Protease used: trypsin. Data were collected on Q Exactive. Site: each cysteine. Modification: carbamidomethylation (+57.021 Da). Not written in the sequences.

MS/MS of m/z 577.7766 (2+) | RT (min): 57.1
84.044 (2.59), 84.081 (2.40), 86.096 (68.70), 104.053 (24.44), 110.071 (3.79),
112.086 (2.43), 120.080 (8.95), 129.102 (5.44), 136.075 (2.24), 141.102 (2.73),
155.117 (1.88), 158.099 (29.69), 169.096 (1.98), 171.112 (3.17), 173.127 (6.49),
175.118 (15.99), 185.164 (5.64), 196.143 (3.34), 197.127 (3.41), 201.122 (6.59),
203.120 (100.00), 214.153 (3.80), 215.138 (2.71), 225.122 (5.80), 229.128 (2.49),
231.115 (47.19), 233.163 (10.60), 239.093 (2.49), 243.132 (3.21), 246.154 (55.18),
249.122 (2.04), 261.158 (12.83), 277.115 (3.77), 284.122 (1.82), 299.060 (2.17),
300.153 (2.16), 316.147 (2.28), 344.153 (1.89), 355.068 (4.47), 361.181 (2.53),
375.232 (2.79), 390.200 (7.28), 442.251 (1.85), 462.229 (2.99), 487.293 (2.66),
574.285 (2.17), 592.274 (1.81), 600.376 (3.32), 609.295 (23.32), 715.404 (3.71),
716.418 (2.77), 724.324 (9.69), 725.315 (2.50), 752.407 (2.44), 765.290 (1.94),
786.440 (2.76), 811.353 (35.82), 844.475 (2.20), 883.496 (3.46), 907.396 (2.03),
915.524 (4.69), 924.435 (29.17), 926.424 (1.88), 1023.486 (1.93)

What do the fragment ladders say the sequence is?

Precursor (2+) at m/z 577.7766: neutral mass 1153.539 Da.

y series, C-terminal residue first, counted from water plus a proton (19.018):
y1 175.118: +156.100 = R
y2 246.154: +71.036 = A
y3 361.181: +115.027 = D
y4 462.229: +101.048 = T
y5 609.295: +147.066 = F
y6 724.324: +115.029 = D
y7 811.353: +87.029 = S
y8 924.435: +113.082 = L/I
From: last y ion; to: whole peptide (MH+); difference: 230.11 = possibly M + V (order not shown)

The steps fix [230.11]LSDFTDAR, where a mass stands for residues that they leave open. Each L may be isoleucine.

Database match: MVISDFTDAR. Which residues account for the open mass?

The gap of 230.11 is MV, calculated 230.109.
Whole peptide: calculated 1153.544 Da, measured 1153.539.

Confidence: 99%
Fragment matches:
86.096  immonium L/I
104.053  immonium M
112.086  immonium R-NH3
120.080  immonium F
173.127  int. IS-CO
175.118  y1
201.122  int. IS
203.120  a2
229.128  y2-NH3
231.115  b2
246.154  y2
249.122  int. FT
316.147  int. ISD
344.153  y3-NH3
361.181  y3
462.229  y4
592.274  y5-NH3
609.295  y5
724.324  y6
811.353  y7
924.435  y8